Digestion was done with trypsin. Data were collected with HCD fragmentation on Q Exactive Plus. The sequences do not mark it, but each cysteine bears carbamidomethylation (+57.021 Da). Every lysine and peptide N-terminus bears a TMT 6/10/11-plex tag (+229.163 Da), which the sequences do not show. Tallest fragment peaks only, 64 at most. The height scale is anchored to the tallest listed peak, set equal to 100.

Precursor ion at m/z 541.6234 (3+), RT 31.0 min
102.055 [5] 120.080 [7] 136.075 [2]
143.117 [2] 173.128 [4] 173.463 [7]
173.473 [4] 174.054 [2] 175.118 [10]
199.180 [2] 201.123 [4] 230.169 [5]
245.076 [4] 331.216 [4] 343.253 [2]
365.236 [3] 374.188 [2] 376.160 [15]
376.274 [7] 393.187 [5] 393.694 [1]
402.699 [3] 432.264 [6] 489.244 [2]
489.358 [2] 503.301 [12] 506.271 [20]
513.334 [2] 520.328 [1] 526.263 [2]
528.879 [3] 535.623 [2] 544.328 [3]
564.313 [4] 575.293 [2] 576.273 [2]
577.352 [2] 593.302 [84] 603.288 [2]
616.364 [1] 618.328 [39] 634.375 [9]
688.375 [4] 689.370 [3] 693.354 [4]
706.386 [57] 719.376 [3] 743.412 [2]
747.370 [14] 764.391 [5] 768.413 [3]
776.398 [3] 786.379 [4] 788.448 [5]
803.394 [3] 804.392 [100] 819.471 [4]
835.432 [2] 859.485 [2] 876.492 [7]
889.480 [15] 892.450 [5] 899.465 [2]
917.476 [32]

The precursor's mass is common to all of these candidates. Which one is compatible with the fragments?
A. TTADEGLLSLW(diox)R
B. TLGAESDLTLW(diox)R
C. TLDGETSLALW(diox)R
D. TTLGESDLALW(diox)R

The answer is A. Number of matched b and y ions: 14 for A, 7 for B, 4 for C and 6 for D.

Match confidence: 90%
Labelled peaks:
  175.118 y1
  393.187 y2
  506.271 y3
  593.302 y4
  706.386 y5
  819.471 y6
  876.492 y7
  331.216 b1
  432.264 b2
  503.301 b3
  618.328 b4
  747.370 b5
  804.392 b6
  917.476 b7
  376.160 y2-NH3
  489.244 y3-NH3
  575.293 y4-H2O
  576.273 y4-NH3
  688.375 y5-H2O
  786.379 b6-H2O
  899.465 b7-H2O
  719.376 a5
  776.398 a6
  889.480 a7
  535.623 precursor-H2O^3
  173.128 internal LS-CO
  201.123 internal LS
  245.076 internal DE
  102.055 imm(E)
  230.169 tag ion